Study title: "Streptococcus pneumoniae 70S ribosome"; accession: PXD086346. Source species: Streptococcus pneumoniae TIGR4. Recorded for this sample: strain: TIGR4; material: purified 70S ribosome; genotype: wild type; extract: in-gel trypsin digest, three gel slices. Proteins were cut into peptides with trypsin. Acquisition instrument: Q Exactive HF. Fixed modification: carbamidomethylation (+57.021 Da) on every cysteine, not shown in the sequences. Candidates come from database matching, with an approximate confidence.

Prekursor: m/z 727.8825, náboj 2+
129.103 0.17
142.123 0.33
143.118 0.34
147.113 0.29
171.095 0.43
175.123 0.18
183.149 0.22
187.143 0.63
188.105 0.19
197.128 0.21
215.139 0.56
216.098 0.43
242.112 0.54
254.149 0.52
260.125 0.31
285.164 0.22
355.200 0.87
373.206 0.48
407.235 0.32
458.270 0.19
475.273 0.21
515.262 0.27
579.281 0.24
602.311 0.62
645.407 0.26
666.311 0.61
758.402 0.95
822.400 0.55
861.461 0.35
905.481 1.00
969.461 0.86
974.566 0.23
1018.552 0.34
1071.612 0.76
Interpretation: ITGTIFGVSGDM[Oxidation]LK
Reliability: confident, 99%
Chemical formula: C64H107N15O21S | Calculated monoisotopic mass: 1453.7487 Da | Intensity explained: 62% | Bond coverage: 8 of 13 | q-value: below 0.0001 | Protein: PTS system glucose-specific EIICBA component (exp5, P35595) | Location: 103-116 | Organism: Streptococcus pneumoniae | Precursor neutral mass: 1453.750 Da | Order not shown by the fragments: I1-T2, G3-T4, G7-V8, G10-D11, M12-L13
Peak labels:
  758.40 y8-64
  355.20 b4-18
  969.46 y9
  187.14 a2
  602.31 y6-64
  666.31 y6
  215.14 b2
  822.40 y8
  242.11 internal-TGT-18
  254.15 b3-18
  373.21 b4
  1018.55 y10-64
  407.24 y3
  260.13 internal-TGT
  147.11 y1
  579.28 y5
  197.13 b2-18
  129.10 y1-18